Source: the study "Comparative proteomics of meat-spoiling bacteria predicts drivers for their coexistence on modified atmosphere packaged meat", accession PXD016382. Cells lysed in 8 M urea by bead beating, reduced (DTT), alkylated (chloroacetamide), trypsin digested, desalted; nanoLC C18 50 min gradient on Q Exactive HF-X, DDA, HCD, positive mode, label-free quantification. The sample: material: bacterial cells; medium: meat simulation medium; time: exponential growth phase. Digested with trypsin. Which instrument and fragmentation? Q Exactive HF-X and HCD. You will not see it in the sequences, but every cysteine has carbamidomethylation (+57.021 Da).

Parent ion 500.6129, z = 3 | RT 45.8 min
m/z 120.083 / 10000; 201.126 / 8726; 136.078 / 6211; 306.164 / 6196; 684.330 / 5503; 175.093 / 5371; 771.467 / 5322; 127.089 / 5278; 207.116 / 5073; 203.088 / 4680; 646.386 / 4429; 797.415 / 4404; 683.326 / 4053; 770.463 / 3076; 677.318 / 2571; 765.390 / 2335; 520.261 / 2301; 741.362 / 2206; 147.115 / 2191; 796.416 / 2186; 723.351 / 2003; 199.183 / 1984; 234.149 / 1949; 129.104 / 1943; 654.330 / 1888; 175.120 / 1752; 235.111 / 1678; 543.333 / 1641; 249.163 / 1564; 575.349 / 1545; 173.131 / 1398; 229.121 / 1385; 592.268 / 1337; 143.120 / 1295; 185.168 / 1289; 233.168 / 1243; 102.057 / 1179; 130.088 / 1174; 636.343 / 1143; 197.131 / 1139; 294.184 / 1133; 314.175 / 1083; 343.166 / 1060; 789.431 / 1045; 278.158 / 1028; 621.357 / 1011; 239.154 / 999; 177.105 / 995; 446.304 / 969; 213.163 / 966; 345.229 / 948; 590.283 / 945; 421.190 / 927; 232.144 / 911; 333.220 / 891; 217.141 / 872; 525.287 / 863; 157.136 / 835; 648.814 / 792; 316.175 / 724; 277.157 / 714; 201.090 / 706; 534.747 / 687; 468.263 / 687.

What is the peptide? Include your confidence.
VRPN(deam)GESLAELVSK, probability 0.95

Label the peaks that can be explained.
147.115 is y(1), 234.149 is y(2), 333.220 is y(3), 446.304 is y(4), 575.349 is y(5), 646.386 is y(6), 468.263 is b(4), 525.287 is b(5), 654.330 is b(6), 741.362 is b(7), 129.104 is y(1)-H2O, 130.088 is y(1)-NH3, 239.154 is b(2)-NH3, 120.083 is b(2)-NH3 2+, 723.351 is b(7)-H2O, 102.057 is imm E

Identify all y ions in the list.
y1, y2, y3, y4, y5 and y6.

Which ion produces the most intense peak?
The identity of the m/z 120.083 peak is b(2)-NH3 2+: the first 2 residues (VR), charge 2+ after loss of ammonia.

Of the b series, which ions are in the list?
b4, b5, b6 and b7.

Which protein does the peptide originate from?
Putative N-acetylmannosamine-6-phosphate 2-epimerase (nanE, A0A1D2KAI5, Brochothrix thermosphacta), residues 106 to 119.